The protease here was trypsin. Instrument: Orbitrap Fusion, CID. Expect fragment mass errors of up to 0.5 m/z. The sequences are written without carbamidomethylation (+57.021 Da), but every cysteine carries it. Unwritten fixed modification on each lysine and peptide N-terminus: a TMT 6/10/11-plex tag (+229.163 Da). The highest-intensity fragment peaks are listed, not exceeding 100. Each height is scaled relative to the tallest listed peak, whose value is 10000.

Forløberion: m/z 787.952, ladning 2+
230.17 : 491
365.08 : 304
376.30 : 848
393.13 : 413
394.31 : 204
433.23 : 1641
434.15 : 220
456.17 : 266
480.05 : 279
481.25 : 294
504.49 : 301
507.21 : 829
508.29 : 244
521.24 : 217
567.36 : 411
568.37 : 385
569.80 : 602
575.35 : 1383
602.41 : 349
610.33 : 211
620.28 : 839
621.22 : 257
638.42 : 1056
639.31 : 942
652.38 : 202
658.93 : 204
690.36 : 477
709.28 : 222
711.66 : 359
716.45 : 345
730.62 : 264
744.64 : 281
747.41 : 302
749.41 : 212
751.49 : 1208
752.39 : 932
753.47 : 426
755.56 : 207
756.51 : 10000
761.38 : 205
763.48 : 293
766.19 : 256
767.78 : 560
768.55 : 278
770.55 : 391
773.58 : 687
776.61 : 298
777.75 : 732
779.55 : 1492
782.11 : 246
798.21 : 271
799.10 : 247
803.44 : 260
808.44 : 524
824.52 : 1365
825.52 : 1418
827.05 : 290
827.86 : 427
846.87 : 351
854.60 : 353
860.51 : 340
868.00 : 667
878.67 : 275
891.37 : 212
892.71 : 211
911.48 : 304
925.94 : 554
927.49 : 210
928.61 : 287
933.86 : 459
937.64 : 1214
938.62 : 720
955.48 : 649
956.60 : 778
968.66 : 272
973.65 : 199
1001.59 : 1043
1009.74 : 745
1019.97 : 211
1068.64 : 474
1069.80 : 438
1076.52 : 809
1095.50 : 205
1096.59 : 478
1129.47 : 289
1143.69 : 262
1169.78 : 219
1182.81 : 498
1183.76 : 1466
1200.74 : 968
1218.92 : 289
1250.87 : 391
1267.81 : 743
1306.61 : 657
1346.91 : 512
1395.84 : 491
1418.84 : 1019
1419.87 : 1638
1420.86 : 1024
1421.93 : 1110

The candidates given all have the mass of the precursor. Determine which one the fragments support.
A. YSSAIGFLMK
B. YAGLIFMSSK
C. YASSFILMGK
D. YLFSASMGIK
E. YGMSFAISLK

A fits best. Compare the matched b and y ions: 17 for A, 5 for B, 6 for C, 4 for D and 3 for E.

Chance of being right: 99%
What each peak is:
376.30,y1+
507.21,y2+
824.52,y5+
937.64,y6+
567.36,b3+
638.42,b4+
751.49,b5+
808.44,b6+
955.48,b7+
1068.64,b8+
602.41,y3-H2O+
610.33,a4+
927.49,a7+
620.28,b4-H2O+ or y3+
508.29,y2+ 13C
938.62,y6+ 13C